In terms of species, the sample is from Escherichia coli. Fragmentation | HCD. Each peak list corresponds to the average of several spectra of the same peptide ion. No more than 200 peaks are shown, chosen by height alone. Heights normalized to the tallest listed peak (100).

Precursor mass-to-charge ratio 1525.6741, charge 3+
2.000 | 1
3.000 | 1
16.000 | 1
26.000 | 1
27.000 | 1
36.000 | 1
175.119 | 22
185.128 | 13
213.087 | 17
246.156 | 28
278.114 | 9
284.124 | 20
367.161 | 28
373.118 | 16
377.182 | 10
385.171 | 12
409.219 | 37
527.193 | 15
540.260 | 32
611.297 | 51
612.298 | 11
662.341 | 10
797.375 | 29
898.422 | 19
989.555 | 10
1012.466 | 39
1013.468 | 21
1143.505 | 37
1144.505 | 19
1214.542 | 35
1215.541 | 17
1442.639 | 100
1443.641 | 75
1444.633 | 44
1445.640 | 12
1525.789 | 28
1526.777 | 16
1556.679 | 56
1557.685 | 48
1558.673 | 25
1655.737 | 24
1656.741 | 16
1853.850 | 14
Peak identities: 175.119 [y1] | 246.156 [y2] | 409.219 [y3] | 540.260 [y4] | 611.297 [y5] | 797.375 [y6] | 898.422 [y7] | 1012.466 [y8] | 1143.505 [y9] | 1214.542 [y10] | 1442.639 [y12] | 1556.679 [y13] | 1655.737 [y14] | 989.555 [b8] | 1853.850 [b15] | 213.087 [int(PD)] | 284.124 [int(PDA)] | 373.118 [int(C(cam)PD)] | 377.182 [int(YVN)] | 385.171 [int(PDAT)] | 662.341 [int(PHLWQ)] | 612.298 [y5 13C] | 1013.468 [y8 13C] | 1144.505 [y9 13C] | 1215.541 [y10 13C] | 1443.641 [y12 13C] | 1444.633 [y12 13C2] | 1445.640 [y12 13C3] | 1557.685 [y13 13C] | 1558.673 [y13 13C2] | 1656.741 [y14 13C]
Proposed sequence: TIPHLWQIC(cam)EDMTEVC(cam)PDATMLN(deam)YVNPMAMNTWAMYAR
Confidence: 0.90
Formula: C199H300N50O60S7; Theoretical neutral mass: 4574.0006 Da; Matched intensity: 89%; Protein: Alpha-galactosidase (melA, P06720)